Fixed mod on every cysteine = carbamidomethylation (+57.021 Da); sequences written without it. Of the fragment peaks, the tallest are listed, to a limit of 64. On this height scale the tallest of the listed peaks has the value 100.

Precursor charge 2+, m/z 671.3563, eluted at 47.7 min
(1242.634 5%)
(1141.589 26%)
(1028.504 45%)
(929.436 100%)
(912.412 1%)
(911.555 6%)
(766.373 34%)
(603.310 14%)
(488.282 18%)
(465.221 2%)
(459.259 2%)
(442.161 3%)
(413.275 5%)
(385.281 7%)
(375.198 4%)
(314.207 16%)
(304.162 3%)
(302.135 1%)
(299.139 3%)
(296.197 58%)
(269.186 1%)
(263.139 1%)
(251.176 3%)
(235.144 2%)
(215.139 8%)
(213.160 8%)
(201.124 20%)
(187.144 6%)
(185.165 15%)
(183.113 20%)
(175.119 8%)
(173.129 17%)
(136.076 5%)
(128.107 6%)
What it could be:
1. VTLVYYDLAER | almost certain, 99%
Formula: C62H96N14O19
Mass error: +0.3 ppm
Share of listed intensity explained: 95%
Backbone bonds with an ion: 10 of 10
Protein match: Carboxysome shell protein CcmK3 (ccmK3, P73406)
Position in protein: 29-39
Neutral mass: 1340.698 Da
Marked peaks: immonium Y = 136.076, a2 = 173.129, y1 = 175.119, b2-H2O = 183.113, int(LV-CO) = 185.165, int(TL-CO) = 187.144, b2 = 201.124, int(LV) = 213.160, int(TL) = 215.139, int(VY-CO) = 235.144, int(VY) = 263.139, b3-H2O = 296.197, y2 = 304.162, b3 = 314.207, y3 = 375.198, a4 = 385.281, b4 = 413.275, int(YYD) = 442.161, y7²⁺ = 465.221, y4 = 488.282, y5 = 603.310, y6 = 766.373, y7-NH3 = 912.412, y7 = 929.436, y8 = 1028.504, y9 = 1141.589, y10 = 1242.634

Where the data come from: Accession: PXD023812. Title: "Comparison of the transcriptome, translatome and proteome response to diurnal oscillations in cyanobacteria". organism=Synechocystis sp. PCC 6803 substr. GT-I. Recorded for this sample: strain: PCC 6803 substrain GT-I; material: cells; medium: BG-11; setting: turbidostat photobioreactor, artificial day-night light regime, 7% CO2. Enzymatic digestion was performed using trypsin. Which instrument and fragmentation? Q Exactive HF and HCD.